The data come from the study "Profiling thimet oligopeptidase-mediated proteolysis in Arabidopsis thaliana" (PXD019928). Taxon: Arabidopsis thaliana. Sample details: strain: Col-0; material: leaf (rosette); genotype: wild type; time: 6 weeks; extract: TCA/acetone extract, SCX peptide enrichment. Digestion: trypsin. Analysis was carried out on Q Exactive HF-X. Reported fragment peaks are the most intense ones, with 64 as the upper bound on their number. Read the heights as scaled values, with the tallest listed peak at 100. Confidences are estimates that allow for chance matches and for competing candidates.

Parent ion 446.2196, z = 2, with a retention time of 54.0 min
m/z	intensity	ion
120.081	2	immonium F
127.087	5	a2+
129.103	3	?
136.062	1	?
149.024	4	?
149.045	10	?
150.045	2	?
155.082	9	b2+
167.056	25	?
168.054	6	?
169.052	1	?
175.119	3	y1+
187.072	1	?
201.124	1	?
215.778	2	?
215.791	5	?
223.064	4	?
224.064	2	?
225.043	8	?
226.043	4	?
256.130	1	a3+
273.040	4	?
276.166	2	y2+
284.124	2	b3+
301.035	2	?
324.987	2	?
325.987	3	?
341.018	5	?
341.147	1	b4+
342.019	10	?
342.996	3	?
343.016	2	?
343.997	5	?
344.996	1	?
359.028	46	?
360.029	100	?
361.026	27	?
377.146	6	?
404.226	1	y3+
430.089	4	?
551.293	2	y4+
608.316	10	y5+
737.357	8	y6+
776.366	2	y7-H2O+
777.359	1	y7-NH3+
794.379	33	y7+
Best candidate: PGEGFQTR
Est. probability: 99%
Alternatives: none
Mods: none; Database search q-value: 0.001; Precursor neutral mass: 890.425 Da